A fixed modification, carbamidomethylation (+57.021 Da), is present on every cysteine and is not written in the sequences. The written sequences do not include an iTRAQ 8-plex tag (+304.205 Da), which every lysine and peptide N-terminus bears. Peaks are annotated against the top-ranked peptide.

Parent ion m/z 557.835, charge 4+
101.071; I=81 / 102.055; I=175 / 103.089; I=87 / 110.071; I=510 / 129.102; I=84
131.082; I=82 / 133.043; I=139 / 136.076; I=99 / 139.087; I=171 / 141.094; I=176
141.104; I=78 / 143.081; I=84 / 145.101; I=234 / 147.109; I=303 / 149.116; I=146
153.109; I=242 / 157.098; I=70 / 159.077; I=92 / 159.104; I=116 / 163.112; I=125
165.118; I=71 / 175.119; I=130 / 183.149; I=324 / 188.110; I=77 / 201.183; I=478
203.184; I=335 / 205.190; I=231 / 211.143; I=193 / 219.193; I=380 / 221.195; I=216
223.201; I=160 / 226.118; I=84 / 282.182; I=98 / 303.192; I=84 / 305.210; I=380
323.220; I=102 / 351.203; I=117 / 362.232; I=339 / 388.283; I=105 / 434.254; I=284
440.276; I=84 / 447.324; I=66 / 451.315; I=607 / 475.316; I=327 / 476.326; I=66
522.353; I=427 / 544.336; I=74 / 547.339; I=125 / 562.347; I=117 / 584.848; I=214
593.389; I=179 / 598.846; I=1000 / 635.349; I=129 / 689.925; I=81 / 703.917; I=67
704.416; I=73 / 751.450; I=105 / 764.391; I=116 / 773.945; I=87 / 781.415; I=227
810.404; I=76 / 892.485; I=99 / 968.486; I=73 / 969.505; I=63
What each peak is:
  451.315 y(1) +K
  522.353 y(2) +A
  593.389 y(3) +A
  751.450 y(5) +SA
  362.232 b(1) +G
  475.316 b(2) +L
  635.349 b(3) +C
  764.391 b(4) +E
  598.846 b(5)^2+ +K
  703.917 b(7)^2+ +PL
  773.945 b(9)-H2O^2+
  447.324 a(2)
  282.182 internal PLA
  102.055 imm(E)
  133.043 imm(C(cam))
  305.210 cleaved tag
  704.416 b(7)^2+ 13C
Leading candidate: GLCEKPLASAAAK (confidence 99%)
PTMs: only the fixed ones; Chemical formula: C77[13C]21H170N25[15N]3O27S; Calculated monoisotopic mass: 2227.3127 Da; Matched intensity: 37%; Backbone bonds with an ion: 10 of 12; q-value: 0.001; Measured neutral mass: 2227.311 Da; Order not fixed by the main ion series: P6-L7, S9-A10

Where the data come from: This one is from Capra hircus. Recorded for this sample: strain: Anhui white goat; material: ovary; itraq mix: prepubertal and pubertal ovaries. The protease here was trypsin. Acquisition was done on Q Exactive HF.